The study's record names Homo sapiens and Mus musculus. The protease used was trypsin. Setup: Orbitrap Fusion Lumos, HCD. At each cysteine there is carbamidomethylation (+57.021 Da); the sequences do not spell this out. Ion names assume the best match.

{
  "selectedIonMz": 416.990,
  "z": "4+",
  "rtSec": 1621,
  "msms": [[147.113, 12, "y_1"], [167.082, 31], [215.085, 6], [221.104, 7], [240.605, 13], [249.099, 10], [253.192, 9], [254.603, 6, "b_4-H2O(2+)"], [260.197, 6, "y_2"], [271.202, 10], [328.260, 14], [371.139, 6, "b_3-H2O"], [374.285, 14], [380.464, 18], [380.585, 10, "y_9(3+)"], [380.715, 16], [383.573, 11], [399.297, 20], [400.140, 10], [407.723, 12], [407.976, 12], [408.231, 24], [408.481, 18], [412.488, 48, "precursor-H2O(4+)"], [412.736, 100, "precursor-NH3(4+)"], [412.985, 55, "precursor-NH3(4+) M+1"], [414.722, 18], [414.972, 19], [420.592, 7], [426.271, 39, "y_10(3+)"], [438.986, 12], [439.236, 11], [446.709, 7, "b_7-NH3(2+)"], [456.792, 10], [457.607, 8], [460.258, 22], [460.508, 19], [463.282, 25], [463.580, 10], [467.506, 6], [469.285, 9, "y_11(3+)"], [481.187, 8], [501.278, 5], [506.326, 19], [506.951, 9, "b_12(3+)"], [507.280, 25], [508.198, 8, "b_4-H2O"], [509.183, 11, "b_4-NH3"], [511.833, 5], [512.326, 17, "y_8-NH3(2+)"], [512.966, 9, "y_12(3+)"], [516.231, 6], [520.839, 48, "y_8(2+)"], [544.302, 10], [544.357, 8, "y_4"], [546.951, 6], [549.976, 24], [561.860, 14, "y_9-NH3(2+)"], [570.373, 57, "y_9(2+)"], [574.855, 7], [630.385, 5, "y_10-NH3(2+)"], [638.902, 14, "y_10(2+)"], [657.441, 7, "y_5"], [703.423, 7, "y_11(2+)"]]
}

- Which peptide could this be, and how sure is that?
  QMEHVQRVLQRLK
How sure: very high, 99%

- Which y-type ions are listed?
  y1, y2, y4, y5, y8, y9, y10, y11 and y12.

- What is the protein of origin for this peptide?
  THO complex subunit 2 (THOC2, Q8NI27, Homo sapiens), residues 945 to 957; number of other genes with the same peptide: 1.

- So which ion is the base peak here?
  The signal at m/z 412.736 is annotated precursor-NH3(4+): the whole peptide after loss of ammonia.

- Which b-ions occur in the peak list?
  b12.